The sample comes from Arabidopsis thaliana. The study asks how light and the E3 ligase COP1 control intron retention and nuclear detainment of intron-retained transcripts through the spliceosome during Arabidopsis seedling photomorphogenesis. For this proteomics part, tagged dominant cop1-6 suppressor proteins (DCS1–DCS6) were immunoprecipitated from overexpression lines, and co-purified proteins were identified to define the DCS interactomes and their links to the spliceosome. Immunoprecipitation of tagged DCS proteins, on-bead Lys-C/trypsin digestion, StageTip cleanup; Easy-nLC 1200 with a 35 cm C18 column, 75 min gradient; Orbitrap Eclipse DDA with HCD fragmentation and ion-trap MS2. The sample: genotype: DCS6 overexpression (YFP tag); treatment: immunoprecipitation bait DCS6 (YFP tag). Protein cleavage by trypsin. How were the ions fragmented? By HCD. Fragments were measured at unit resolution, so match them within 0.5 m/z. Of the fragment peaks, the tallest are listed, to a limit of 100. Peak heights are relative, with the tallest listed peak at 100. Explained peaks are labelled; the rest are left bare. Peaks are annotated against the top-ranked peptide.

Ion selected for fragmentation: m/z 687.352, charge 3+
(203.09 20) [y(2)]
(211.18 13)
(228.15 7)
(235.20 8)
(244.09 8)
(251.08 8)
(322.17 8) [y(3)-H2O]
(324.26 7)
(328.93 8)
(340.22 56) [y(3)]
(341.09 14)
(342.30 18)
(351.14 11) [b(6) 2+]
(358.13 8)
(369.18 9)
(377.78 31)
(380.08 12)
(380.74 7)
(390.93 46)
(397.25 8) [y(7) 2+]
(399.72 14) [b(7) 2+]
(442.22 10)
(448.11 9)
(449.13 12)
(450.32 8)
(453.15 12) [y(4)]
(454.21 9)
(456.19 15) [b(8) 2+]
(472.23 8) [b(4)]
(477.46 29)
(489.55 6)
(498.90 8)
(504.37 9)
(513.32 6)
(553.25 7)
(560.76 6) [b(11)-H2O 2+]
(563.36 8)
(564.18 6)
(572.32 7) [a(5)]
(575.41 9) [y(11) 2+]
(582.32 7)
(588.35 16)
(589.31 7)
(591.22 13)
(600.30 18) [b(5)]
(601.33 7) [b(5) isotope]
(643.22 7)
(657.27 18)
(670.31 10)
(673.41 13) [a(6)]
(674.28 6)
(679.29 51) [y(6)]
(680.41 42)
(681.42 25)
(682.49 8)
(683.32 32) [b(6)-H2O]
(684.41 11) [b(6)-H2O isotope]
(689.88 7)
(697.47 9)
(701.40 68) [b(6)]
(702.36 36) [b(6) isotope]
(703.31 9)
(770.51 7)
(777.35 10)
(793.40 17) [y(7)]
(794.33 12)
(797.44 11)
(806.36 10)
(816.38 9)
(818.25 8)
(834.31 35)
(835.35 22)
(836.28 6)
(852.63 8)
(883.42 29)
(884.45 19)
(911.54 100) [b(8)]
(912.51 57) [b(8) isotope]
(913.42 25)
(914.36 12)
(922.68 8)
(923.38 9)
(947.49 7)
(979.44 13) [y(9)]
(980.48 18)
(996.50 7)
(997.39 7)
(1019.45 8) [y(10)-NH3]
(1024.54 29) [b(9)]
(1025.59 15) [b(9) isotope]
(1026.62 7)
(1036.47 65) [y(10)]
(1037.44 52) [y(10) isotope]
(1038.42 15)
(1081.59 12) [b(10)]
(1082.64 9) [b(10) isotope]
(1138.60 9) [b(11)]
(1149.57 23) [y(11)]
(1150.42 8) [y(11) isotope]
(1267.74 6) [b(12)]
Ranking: {"LRDSQTPLLGGENPELHPS": 0.99}
Calculated monoisotopic mass: 2059.0334 Da
Explained intensity: 50%
Bonds covered: 13 of 18
Peptide ends: one end was not made by the enzyme